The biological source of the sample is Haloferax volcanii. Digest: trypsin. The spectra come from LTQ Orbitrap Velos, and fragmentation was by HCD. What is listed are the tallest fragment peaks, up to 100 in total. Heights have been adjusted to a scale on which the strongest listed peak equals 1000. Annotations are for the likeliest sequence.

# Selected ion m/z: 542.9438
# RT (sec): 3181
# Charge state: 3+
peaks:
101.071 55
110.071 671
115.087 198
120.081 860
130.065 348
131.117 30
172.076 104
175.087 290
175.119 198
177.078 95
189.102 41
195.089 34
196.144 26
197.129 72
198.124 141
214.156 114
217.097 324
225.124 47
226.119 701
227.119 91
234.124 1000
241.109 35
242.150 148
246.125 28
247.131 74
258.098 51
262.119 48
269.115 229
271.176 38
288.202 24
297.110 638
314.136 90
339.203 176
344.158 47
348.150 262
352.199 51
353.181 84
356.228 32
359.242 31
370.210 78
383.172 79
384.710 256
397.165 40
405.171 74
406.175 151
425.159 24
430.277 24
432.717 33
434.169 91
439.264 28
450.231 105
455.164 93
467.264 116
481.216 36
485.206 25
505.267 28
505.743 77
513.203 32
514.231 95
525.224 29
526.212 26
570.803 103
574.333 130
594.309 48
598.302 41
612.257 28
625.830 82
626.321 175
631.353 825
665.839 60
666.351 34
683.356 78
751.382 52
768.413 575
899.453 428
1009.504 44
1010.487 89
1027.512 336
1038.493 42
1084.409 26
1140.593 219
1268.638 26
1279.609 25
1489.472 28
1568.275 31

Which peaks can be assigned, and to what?
175.119 (y1) | 288.202 (y2) | 359.242 (y3) | 430.277 (y4) | 574.333 (y6) | 631.353 (y7) | 768.413 (y8) | 384.710 (y8++) | 899.453 (y9) | 450.231 (y9++) | 1027.512 (y10) | 1140.593 (y11) | 570.803 (y11++) | 683.356 (y13++) | 262.119 (b2) | 271.176 (y2-NH3) | 751.382 (y8-NH3) | 1009.504 (y10-H2O) | 1010.487 (y10-NH3) | 505.743 (y10-NH3++) | 625.830 (y12-H2O++) | 626.321 (y12-NH3++) | 234.124 (a2) | 195.089 (int(HG)) | 198.124 (int(PQ-CO)) | 214.156 (int(QI-CO)) | 226.119 (int(PQ)) | 242.150 (int(QI)) | 339.203 (int(PQI)) | 370.210 (int(QIQ)) | 397.165 (int(QMH)) | 467.264 (int(PQIQ)) | 598.302 (int(PQIQM)) | 101.071 (imm. Q) | 110.071 (imm. H) | 120.081 (imm. F)

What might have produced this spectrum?
* NFPQIQMHGGSAAIR (prob. 0.99)